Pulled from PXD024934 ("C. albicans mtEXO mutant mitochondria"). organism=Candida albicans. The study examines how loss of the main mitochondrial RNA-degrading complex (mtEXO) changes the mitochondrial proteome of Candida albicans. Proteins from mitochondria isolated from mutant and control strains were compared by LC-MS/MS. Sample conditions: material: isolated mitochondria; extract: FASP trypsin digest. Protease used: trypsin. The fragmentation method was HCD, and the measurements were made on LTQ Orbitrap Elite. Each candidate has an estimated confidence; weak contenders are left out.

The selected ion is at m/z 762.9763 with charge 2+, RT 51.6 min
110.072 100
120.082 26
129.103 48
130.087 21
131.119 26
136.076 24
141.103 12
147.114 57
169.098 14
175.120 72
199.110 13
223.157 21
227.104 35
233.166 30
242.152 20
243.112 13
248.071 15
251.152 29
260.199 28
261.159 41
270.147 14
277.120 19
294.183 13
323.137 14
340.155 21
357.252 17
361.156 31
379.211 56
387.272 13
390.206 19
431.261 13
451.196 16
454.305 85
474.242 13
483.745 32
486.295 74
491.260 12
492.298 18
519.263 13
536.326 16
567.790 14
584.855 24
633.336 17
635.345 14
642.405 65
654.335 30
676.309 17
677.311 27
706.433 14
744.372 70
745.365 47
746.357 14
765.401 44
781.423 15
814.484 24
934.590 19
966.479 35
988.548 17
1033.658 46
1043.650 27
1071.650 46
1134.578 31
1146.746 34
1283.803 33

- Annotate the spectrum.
    147.114 y1
  260.199 y2
  357.252 y3
  454.305 y4
  934.590 y8
  1033.658 y9
  1146.746 y10
  1283.803 y11
  642.405 y11++
  706.433 y12++
  242.152 b2
  379.211 b3
  492.298 b4
  431.261 b7++
  1071.650 b9
  536.326 b9++
  584.855 b10++
  129.103 y1-H2O
  130.087 y1-NH3
  1043.650 a9
  110.072 H immonium

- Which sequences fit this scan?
  LQHLVNRPLPPIK (prob. 99%)

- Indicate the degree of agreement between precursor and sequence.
  The error is +5.3 ppm relative to the theoretical m/z of 762.9723.